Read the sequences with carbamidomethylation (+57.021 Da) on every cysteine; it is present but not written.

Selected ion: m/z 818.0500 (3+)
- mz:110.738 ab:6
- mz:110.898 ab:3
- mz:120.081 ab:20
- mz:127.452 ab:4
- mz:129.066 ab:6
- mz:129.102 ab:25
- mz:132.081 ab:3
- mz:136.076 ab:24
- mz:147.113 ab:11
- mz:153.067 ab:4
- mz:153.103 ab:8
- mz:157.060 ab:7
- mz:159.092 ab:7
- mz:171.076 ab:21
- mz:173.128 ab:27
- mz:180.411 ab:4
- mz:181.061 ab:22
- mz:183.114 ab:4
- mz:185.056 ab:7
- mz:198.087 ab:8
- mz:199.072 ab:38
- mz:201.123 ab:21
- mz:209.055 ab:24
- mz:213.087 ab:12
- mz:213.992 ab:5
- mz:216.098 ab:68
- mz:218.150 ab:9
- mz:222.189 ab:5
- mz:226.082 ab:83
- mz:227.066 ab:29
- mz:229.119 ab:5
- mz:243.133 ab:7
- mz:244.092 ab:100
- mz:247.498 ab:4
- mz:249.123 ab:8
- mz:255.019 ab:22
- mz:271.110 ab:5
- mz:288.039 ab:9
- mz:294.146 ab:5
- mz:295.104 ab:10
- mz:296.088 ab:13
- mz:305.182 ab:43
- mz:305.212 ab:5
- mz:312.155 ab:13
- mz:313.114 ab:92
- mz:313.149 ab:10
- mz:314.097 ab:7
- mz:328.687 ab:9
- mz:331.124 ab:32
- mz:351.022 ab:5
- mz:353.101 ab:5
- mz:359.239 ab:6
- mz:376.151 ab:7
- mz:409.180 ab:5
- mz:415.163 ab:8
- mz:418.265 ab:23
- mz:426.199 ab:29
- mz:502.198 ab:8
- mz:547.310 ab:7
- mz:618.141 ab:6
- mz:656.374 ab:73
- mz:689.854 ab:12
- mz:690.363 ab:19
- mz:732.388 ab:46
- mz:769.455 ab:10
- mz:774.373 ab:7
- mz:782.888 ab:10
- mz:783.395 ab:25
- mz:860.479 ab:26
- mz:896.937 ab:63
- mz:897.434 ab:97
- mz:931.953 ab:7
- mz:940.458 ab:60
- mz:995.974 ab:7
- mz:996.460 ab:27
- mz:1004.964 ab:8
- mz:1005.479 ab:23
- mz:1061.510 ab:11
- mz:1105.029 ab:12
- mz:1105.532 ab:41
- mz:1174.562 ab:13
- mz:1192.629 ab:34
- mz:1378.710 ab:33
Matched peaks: y(1) +K = 147.11, y(2) +A = 218.15, y(3) +S = 305.18, y(4) +I = 418.27, y(5) +E = 547.31, y(7) +GQ = 732.39, y(8) +K = 860.48, y(11) +GFQ = 1192.63, y(12) +W = 1378.71, y(12)(2+) = 689.85, y(14)(2+) +GE = 782.89, y(16)(2+) +PM = 896.94, y(17)(2+) +S = 940.46, y(18)(2+) +E = 1004.96, y(19)(2+) +L = 1061.51, y(20)(2+) +S = 1105.03, b(2) +NE = 244.09, b(3) +S = 331.12, y(1)-18 = 129.10, y(2)-17 = 201.12, y(14)-17(2+) = 774.37, y(17)-17(2+) = 931.95, y(18)-18(2+) = 995.97, y(18)-17(2+) = 996.46, b(2)-18 = 226.08, b(2)-17 = 227.07, b(3)-18 = 313.11, b(3)-17 = 314.10, b(4)-18 = 426.20, a(2) = 216.10, internal LE = 243.13, internal PMGE = 415.16, F immonium = 120.08, W immonium = 159.09, y(16)(2+) 13C = 897.43
Top candidate: NESLESPMGEWGFQKGQEISAK 0.99
Formula: C106H162N28O37S | Calculated monoisotopic mass: 2451.1376 Da | Bond coverage: 15 of 21 | Species: Homo sapiens | Measured neutral mass: 2451.128 Da

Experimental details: Derived from Homo sapiens. Cleavage enzyme: trypsin. Ions fragmented via HCD.